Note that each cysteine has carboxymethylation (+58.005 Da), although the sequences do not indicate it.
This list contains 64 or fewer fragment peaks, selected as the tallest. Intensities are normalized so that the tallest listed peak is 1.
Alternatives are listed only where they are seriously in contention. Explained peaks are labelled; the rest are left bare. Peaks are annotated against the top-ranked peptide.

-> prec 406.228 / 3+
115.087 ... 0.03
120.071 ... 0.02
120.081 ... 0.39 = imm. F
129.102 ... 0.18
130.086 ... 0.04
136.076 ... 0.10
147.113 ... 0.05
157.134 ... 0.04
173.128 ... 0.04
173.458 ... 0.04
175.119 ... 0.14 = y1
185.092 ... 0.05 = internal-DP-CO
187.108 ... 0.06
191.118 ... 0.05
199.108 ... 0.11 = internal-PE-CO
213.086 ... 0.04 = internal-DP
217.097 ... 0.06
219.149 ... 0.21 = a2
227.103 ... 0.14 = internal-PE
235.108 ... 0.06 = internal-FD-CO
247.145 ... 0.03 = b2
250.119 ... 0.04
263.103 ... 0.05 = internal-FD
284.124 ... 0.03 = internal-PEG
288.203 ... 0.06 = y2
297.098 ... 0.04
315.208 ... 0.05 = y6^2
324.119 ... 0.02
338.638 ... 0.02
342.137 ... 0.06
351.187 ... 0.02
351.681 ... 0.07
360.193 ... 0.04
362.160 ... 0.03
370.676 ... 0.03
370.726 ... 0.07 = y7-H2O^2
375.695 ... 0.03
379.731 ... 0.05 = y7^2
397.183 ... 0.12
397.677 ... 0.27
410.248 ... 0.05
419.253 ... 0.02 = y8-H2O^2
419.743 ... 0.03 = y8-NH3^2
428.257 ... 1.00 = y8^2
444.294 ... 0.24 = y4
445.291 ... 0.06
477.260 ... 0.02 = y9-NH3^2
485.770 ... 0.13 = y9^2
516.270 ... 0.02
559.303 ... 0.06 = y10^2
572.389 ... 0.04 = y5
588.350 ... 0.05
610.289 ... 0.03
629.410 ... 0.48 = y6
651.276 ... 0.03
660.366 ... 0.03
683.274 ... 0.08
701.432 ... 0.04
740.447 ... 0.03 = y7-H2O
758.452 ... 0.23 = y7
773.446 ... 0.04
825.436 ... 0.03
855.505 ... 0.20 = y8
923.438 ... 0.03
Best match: VFDPEGKGVLR - 0.99
Mods: none; Formula: C55H89N15O16; Calculated monoisotopic mass: 1215.6612 Da; Share of listed intensity explained: 67%; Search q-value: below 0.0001; Neutral mass: 1215.662 Da

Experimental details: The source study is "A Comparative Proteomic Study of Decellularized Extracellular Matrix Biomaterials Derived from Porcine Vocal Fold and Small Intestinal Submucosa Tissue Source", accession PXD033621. The sample derives from Sus scrofa. The sample: material: vocal fold; treatment: native (not decellularized). The protease used was trypsin. Acquisition instrument: Orbitrap Fusion.